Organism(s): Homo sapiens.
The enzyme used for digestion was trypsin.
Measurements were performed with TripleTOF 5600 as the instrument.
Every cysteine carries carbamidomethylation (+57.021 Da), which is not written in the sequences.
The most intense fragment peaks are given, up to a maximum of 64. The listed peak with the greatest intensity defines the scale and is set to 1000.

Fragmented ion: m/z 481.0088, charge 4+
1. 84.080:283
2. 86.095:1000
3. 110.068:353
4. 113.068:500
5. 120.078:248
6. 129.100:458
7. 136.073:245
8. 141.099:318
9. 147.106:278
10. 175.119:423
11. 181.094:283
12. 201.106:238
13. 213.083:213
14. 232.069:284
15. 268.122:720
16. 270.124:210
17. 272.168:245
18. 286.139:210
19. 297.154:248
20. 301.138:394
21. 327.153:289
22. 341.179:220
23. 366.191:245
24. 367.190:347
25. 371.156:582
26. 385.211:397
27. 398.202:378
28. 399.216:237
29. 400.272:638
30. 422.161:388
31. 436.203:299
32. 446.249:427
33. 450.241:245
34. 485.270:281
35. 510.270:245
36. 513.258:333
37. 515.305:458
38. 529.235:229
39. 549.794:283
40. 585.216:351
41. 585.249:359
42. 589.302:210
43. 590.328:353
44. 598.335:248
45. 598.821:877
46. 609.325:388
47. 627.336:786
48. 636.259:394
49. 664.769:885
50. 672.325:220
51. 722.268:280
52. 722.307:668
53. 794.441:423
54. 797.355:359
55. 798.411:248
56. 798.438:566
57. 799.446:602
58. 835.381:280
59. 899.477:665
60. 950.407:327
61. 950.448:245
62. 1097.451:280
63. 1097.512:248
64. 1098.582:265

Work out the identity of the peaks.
{"y1 +R": 175.119, "y2 +P": 272.168, "y3 +K": 400.272, "y4 +D": 515.305, "y6 +PW": 798.438, "y7 +T": 899.477, "y7++": 450.241, "y9 +AQ": 1098.582, "y9++": 549.794, "y10+++ +P": 399.216, "b6": 627.336, "y10-H2O++": 589.302, "b6-H2O": 609.325, "internal-PST": 286.139, "internal-PSTV": 385.211, "imm(L/I)": 86.095}

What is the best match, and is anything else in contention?
  IEPSTVVPAQTPWDKPR | 99%

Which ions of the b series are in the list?
b6.